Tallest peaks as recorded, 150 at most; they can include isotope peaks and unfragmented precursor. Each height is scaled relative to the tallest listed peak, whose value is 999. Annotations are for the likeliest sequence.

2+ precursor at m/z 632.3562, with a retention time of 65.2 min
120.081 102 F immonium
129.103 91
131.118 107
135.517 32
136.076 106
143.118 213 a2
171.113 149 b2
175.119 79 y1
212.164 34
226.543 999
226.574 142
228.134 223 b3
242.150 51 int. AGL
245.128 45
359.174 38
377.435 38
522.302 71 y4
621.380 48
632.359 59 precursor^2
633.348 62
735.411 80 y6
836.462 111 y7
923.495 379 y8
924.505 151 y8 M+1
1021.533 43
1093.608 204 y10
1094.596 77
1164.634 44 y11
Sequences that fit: {"VAGLSTNVSFLR": "very high"}
Chemical formula: C56H94N16O17
Monoisotopic mass: 1262.6983 Da
Precursor mass error: -0.3 ppm
Protein: Uncharacterized protein (FOMPIDRAFT_1038295, S8DTN6)
Protein positions: 462-473
Precursor neutral mass: 1262.698 Da
Stretches of unproven order: N7-V8, S9-L11

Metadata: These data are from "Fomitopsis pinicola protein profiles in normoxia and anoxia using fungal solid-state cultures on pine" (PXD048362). Species sampled: Fomitopsis pinicola. Proteins were digested with trypsin. Instrument for these spectra: Orbitrap Exploris 480.